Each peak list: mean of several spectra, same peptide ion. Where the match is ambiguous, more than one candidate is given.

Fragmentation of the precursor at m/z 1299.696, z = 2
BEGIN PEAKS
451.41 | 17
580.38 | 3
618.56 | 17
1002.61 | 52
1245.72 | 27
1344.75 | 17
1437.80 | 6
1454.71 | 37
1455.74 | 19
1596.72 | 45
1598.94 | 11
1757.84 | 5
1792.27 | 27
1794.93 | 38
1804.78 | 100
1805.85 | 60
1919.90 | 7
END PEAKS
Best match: (+304.21)-MSLGLPVAATVNC(+57.02)ADNTGAK(+304.21)
Match confidence: 90%
Modified residues: an iTRAQ 8-plex tag on the N-terminus, carbamidomethylation on C13 and an iTRAQ 8-plex tag on K20; Elemental formula: C96[13C]14H188N30[15N]2O35S2; Calculated mass: 2597.3767 Da; Share of listed intensity explained: 78%; Bond coverage: 6 of 19; Protein: Large ribosomal subunit protein uL14x/uL14z/uL14y (RPL23A, P49690); Taxon: Arabidopsis thaliana; Order not fixed by the main ion series: M1-V7, N12-D15, N16-A19
What each peak is:
m/z 451.41: y1
m/z 1002.61: b7
m/z 1245.72: b10
m/z 1344.75: b11
m/z 1437.80: y11-17
m/z 1454.71: y11
m/z 1455.74: y11 M+1
m/z 1596.72: y13
m/z 1804.78: b15
m/z 1805.85: b15 M+1

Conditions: Species: Arabidopsis thaliana. Dissociation method: CID. Fragment tolerance: 0.5 m/z.